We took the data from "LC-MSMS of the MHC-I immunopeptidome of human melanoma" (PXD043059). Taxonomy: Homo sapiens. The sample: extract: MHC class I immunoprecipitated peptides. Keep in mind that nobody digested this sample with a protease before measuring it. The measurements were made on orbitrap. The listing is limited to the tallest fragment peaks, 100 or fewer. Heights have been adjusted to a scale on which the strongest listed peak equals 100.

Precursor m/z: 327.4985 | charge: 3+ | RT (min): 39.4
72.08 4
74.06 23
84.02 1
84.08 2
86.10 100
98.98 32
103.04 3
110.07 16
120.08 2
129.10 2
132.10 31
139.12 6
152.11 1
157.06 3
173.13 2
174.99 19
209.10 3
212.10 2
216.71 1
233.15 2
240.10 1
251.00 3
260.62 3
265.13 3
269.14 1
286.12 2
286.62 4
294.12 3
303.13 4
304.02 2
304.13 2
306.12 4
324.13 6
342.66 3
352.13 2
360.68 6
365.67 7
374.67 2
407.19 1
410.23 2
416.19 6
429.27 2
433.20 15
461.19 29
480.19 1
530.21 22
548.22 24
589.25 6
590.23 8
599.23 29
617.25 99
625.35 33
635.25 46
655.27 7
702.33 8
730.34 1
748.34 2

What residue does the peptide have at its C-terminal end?
L/I (leucine or isoleucine).

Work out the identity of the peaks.
y1 132.10, y2 233.15, b2 209.10, b3 324.13, b4 461.19, b5 548.22, b6 635.25, b7 748.34, b7^2 374.67, b3-H2O 306.12, b5-H2O 530.21, b6-H2O 617.25, b7-H2O^2 365.67, b8-H2O^2 416.19, a4 433.20, T immonium 74.06, L/I immonium 86.10, H immonium 110.07

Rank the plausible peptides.
HADHSSLTL (firm, 99%)

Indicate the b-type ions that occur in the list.
b2, b3, b4, b5, b6 and b7.

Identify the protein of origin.
E3 ubiquitin-protein ligase HUWE1 (HUWE1, Q7Z6Z7), residues 2522 to 2530.

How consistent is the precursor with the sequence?
Referenced to the computed m/z of 327.4980, the error is +1.4 ppm.